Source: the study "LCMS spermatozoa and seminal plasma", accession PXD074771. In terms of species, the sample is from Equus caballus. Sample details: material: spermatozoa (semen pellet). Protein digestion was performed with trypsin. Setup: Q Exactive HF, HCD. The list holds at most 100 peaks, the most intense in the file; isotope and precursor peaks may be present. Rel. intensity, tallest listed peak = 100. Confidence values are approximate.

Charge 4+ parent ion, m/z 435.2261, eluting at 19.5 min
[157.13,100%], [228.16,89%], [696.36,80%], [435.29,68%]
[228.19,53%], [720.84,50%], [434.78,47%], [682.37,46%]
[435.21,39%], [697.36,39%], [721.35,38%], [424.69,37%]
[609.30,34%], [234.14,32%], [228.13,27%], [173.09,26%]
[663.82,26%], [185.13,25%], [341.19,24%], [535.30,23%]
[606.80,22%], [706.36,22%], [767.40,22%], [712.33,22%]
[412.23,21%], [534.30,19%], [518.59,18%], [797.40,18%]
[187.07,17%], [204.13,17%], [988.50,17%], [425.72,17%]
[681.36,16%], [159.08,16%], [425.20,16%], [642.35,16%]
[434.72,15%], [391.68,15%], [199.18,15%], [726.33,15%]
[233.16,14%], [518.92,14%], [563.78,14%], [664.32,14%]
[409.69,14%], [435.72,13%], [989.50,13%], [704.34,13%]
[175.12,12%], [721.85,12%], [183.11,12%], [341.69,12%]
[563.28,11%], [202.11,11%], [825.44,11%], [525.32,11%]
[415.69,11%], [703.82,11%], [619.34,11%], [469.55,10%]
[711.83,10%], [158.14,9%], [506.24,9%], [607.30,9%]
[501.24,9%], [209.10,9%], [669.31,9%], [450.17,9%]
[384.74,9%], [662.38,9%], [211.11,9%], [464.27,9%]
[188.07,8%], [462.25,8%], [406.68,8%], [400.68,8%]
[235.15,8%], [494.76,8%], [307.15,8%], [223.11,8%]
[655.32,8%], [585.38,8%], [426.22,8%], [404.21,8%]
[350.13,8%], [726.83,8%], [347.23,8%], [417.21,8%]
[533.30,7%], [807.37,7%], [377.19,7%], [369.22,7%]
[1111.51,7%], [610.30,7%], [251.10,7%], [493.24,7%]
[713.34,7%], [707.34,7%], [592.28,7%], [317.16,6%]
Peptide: ALLNNSHYYHLAHGK, 99%
Theoretical neutral mass: 1736.8747 Da
Precursor mass error: +0.3 ppm
Share of listed intensity explained: 26%
Cleavages seen: 11 of 14
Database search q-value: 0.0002
Protein match: Dihydrolipoyl dehydrogenase (DLD, F6U3F1)
Residues: 90-104
Protein's organism: Equus caballus
Neutral mass: 1736.875 Da
Fragment assignments: 157.13 a2 | 158.14 a2 13C | 185.13 b2 | 204.13 y2 | 341.19 y3 | 412.23 y4 | 494.76 y8 2+ | 518.59 y13 3+ | 525.32 y5 | 563.28 y9 2+ | 563.78 y9 2+ 13C | 606.80 y10 2+ | 607.30 y10 2+ 13C | 655.32 b11-NH3 2+ | 662.38 y6 | 712.33 y12-NH3 2+ | 720.84 y12 2+ | 721.35 y12 2+ 13C | 721.85 y12 2+ 13C2 | 825.44 y7 | 988.50 y8 | 989.50 y8 13C